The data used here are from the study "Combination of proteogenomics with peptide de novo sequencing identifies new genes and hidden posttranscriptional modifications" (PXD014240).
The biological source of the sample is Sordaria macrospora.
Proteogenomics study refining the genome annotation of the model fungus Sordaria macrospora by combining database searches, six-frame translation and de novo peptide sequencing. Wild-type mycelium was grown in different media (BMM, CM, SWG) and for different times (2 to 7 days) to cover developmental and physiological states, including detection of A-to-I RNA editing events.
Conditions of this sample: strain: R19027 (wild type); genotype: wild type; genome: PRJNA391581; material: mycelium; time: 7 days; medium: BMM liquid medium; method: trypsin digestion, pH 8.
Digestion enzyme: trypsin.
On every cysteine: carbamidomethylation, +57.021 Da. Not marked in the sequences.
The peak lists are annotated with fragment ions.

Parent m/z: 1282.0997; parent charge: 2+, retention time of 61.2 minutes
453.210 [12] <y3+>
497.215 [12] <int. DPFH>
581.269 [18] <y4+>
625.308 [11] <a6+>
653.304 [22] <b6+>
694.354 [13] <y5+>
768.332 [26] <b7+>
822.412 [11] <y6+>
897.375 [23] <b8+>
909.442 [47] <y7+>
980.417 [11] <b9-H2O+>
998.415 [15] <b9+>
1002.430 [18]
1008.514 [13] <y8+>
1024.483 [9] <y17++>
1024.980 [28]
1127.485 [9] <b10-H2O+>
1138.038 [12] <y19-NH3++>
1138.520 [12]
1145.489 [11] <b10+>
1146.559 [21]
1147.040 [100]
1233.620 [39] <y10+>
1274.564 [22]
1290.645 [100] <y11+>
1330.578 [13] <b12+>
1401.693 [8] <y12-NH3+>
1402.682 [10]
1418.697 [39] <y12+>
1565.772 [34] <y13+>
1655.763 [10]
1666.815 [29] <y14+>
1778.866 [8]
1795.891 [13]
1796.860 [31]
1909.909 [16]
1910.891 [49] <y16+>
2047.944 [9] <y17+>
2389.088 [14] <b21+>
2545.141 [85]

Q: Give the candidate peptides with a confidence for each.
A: VGDPFHDETFQGPQVSQLQYDR
Match probability: 99%

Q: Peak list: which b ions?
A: b6, b7, b8, b9, b10, b12 and b21.

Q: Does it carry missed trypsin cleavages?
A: None were missed.